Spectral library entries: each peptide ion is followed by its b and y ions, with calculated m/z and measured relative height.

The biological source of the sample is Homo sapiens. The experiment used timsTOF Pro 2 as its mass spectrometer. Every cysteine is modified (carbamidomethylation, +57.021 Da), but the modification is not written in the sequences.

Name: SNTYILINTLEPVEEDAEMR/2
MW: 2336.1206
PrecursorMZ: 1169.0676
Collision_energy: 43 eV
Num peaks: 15
466.193 53 b4
579.277 49 b5
692.361 67 b6
750.309 26 y6
805.445 100 b7
879.351 15 y7
919.488 71 b8
1020.536 23 b9
1075.472 24 y9
1133.620 24 b10
1204.515 20 y10
1262.663 32 b11
1317.599 26 y11
1418.647 39 y12
1532.690 21 y13

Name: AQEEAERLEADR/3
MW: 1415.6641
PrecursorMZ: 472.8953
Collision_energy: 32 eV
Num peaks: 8
380.209 52 y6^2
444.730 100 y7^2
480.249 71 y8^2
490.226 58 y4
544.770 55 y9^2
603.310 58 y5
609.291 64 y10^2
814.369 22 b7

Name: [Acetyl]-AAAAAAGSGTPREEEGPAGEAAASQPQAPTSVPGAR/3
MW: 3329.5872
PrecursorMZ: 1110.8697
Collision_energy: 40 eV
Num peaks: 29
327.166 33 b4
398.203 51 b5
400.230 100 y4
469.241 25 b6
499.299 69 y5
540.793 49 y11^2
586.331 19 y6
604.823 82 y12^2
613.294 40 b8
670.315 22 b9
771.363 44 b10
783.363 45 b17^2
784.431 53 y8
847.926 61 y18^2
982.951 28 b22^2
1080.580 68 y11
1153.560 32 b13
1274.089 22 b28^2
1280.623 50 y26^2
1295.670 33 y13
1331.147 35 y27^2
1359.657 48 y28^2
1366.707 38 y14
1403.174 35 y29^2
1437.745 30 y15
1466.189 42 b32^2
1467.203 55 y31^2
1468.666 48 b16
1508.782 25 y16

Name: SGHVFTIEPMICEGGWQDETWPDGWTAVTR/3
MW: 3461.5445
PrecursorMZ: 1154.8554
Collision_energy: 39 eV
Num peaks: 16
375.235 100 y3
547.320 40 y5
606.808 77 b11^2
790.421 36 y7
901.405 85 b16^2
965.435 41 b17^2
1002.500 57 y9
1022.948 38 b18^2
1099.524 47 b10
1125.979 74 y19^2
1188.580 22 y10
1212.608 34 b11
1231.033 79 b21^2
1337.073 67 b23^2
1372.639 57 b12
1558.703 83 b14

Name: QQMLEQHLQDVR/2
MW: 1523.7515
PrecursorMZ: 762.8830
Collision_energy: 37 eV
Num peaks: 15
274.187 100 y2
389.214 61 y3
517.273 93 y4
630.292 62 b5
630.357 33 y5
758.350 12 b6
767.416 78 y6
895.409 65 b7
895.474 82 y7
1008.493 74 b8
1024.517 33 y8
1136.552 27 b9
1137.601 52 y9
1251.579 11 b10
1268.642 47 y10

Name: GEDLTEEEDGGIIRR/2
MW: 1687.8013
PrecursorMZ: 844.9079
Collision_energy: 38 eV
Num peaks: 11
302.098 59 b3
516.230 46 b5
645.273 71 b6
671.431 65 y6
774.315 100 b7
786.458 27 y7
903.358 28 b8
1018.385 58 b9
1044.543 86 y9
1132.428 64 b11
1274.634 40 y11